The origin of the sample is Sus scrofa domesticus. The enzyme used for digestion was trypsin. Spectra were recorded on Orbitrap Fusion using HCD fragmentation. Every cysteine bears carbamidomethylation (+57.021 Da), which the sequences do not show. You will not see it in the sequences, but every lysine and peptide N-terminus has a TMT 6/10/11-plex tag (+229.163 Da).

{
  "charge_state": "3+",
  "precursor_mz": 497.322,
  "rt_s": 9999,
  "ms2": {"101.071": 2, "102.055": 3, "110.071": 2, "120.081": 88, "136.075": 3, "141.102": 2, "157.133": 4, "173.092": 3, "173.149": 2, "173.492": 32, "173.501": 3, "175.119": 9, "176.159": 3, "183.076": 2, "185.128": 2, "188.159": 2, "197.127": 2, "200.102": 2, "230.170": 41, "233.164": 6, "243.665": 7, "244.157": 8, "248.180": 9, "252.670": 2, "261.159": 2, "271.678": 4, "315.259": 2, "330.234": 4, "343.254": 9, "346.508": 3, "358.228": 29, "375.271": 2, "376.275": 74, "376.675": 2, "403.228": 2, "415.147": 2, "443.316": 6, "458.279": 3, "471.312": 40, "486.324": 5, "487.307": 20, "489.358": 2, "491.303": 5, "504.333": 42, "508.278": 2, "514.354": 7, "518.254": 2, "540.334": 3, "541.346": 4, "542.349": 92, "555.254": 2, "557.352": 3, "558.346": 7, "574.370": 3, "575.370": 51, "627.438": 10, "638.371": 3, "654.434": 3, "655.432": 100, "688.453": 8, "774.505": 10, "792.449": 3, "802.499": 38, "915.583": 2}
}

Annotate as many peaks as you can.
mz,ion
101.071,imm(Q)
120.081,imm(F)
157.133,int. LA-28
185.128,int. LA
200.102,int. AQ
230.170,whole tag
233.164,int. LF-28
244.157,y(2)-17^2
252.670,y(2)^2
261.159,int. LF
330.234,a(1)
358.228,b(1)
376.275,y(1)
443.316,a(2)
471.312,b(2)
486.324,y(2)-18
487.307,y(2)-17
504.333,y(2)
514.354,a(3)
542.349,b(3)
558.346,y(3)-17
575.370,y(3)
627.438,a(4)
655.432,b(4)
688.453,y(4)
774.505,a(5)
802.499,b(5)
915.583,b(6)

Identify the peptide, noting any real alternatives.
#1 QLALFLAQK: 99%

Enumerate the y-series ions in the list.
y1, y2, y3 and y4.